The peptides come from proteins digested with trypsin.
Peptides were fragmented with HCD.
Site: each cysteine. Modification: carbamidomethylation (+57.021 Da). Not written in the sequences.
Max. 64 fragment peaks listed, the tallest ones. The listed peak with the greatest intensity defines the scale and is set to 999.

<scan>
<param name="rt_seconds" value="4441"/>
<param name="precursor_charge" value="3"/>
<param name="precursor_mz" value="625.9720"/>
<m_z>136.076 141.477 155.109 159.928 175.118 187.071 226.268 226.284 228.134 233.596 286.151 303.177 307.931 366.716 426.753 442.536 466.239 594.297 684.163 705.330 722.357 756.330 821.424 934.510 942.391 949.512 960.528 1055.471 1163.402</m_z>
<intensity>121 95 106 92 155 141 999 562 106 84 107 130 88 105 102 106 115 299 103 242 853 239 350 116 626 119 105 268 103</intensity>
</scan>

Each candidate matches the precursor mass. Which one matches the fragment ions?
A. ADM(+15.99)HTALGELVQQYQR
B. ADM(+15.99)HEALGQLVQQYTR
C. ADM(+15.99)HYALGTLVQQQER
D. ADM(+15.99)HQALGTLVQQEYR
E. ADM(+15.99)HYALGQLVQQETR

Answer: A

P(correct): 99%
Explained peaks: 722.357 -> y5 | 942.391 -> b9 | 821.424 -> y6 | 594.297 -> y4 | 1055.471 -> b10 | 705.330 -> y5-NH3 | 756.330 -> b7 | 175.118 -> y1 | 187.071 -> b2 | 303.177 -> y2 | 136.076 -> imm. Y | 934.510 -> y7 | 466.239 -> y3 | 286.151 -> y2-NH3 | 228.134 -> internal-VQ